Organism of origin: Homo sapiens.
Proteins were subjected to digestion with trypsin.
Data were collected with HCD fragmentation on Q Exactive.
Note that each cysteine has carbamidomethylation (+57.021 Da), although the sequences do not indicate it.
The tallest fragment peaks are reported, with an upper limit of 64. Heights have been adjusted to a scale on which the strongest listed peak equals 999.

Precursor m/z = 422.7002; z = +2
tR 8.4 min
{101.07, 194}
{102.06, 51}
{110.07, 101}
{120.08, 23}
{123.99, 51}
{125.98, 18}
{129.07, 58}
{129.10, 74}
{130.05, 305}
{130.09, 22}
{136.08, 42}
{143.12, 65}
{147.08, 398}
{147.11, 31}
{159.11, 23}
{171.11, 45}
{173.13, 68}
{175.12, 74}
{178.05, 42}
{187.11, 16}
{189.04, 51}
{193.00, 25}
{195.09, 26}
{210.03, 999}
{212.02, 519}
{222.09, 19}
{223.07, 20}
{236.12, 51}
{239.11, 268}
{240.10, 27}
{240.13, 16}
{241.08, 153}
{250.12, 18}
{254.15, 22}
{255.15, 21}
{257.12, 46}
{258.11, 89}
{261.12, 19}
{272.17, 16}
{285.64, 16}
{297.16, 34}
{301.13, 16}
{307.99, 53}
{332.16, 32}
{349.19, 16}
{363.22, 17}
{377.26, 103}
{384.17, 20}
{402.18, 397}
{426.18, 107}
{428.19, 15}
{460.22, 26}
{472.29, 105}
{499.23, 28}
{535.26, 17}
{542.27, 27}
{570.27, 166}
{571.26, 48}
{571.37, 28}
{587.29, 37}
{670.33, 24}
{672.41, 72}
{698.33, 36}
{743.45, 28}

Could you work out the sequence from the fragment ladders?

Precursor m/z = 422.7002, charge = 2+, neutral mass = 843.386 Da.

From the N-terminus, the b series, with one proton (1.007) as its origin:
b2 239.11: +238.10 = tentatively H + T, order unknown
b3 402.18: +163.07 = Y
b4 499.23: +97.05 = P
b5 570.27: +71.04 = A
b6 698.33: +128.06 = Q
How far from the last b ion to MH+ minus water? 128.05 = Q

From these steps alone: [238.10]YPAQQ.

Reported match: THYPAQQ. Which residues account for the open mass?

238.10 Da is TH, whose residues add up to 238.107.
Calculated mass 843.388 Da; observed 843.386 Da.

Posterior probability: 95%
Interpreted peaks:
ion	m/z
imm. Q	101.07
imm. H	110.07
y1-18	129.07
y1-17	130.05
imm. Y	136.08
y1	147.08
b2	239.11
b4(2+)	250.12
y2-18	257.12
y2-17	258.11
b5(2+)	285.64
internal-PAQ	297.16
internal-YPA	332.16
b3-18	384.17
b3	402.18
internal-YPAQ	460.22
b4	499.23
a5	542.27
b5	570.27
a6	670.33
b6	698.33